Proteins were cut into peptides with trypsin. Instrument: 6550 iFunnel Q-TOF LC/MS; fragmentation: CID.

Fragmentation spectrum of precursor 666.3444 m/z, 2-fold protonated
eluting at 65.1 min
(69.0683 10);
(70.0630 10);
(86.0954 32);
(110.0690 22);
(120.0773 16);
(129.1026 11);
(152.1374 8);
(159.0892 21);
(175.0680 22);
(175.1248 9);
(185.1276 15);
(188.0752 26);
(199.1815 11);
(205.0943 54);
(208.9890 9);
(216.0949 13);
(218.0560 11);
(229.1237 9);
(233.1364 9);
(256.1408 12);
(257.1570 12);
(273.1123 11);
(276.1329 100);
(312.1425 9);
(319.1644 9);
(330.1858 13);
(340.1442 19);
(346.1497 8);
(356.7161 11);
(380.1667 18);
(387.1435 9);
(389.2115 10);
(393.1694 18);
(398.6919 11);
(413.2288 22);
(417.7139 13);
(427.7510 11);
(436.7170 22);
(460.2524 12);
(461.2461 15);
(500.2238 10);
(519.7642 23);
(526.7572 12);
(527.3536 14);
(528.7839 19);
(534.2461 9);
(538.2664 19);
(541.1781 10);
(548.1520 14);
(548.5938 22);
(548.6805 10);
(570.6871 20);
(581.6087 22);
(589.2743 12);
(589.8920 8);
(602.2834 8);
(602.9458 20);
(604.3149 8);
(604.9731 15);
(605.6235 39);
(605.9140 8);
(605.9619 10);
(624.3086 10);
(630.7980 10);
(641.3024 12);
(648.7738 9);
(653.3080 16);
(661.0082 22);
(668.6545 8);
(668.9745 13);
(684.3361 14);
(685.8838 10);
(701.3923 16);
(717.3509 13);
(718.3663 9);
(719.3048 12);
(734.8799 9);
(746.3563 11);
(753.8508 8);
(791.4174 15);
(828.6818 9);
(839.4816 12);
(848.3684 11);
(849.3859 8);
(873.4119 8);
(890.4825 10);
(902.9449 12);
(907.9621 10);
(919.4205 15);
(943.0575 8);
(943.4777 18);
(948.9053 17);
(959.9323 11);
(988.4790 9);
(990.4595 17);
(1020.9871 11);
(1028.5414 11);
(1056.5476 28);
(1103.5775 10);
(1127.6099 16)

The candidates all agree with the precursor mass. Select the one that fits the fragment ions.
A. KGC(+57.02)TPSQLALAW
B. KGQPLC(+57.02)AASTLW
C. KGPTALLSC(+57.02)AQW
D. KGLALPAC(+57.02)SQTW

Choice A, KGC(+57.02)TPSQLALAW.

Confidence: very strong, 98%
Explained peaks: 276.1329 [y2], 205.0943 [y1], 86.0954 [immonium L/I], 1056.5476 [b10], 519.7642 [b10-18^2+], 436.7170 [b8^2+], 159.0892 [immonium W], 528.7839 [b10^2+], 943.4777 [b9], 701.3923 [y6], 1127.6099 [b11], 460.2524 [y4], 70.0630 [immonium P], 389.2115 [y3], 346.1497 [b3]